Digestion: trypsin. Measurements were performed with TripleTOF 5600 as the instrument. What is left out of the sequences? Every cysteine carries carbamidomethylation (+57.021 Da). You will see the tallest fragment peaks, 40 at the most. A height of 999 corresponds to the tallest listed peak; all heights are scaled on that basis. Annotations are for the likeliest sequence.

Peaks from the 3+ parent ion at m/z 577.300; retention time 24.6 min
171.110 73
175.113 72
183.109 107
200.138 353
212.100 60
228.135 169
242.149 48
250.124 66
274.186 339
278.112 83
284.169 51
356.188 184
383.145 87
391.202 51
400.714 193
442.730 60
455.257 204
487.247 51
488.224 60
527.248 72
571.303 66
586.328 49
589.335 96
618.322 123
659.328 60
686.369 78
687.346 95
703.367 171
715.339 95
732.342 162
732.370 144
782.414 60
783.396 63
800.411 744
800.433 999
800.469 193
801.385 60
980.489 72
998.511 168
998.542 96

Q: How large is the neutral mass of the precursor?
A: Mass (neutral) 1728.878 Da, computed as (m/z − 1.00728) × 3.

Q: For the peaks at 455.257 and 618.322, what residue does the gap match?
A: Here the gap is 163.065, a match for tyrosine (Y) with its residue mass of 163.063.

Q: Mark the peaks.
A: 274.186 = y2 +VR, 589.335 = y5 +SLD, 703.367 = y6 +N, 800.433 = y7 +P, 400.714 = y7 2+, 998.542 = y9 +PT, 228.135 = b2 +NI, 356.188 = b3 +Q, 455.257 = b4 +V, 618.322 = b5 +Y, 732.370 = b6 +N, 782.414 = y7-H2O, 783.396 = y7-NH3, 442.730 = y8-NH3 2+, 715.339 = b6-NH3, 200.138 = a2, 571.303 = prec-H2O 3+, 242.149 = internal IQ, 278.112 = internal YN, 527.248 = internal PNSLD

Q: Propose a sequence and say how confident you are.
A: NIQVYNPTPNSLDVR (0.99)

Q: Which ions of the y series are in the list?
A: y2, y5, y6, y7 and y9.

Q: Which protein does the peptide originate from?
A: Collagen alpha-1(XII) chain (Col12a1, Q60847), residues 1941 to 1955.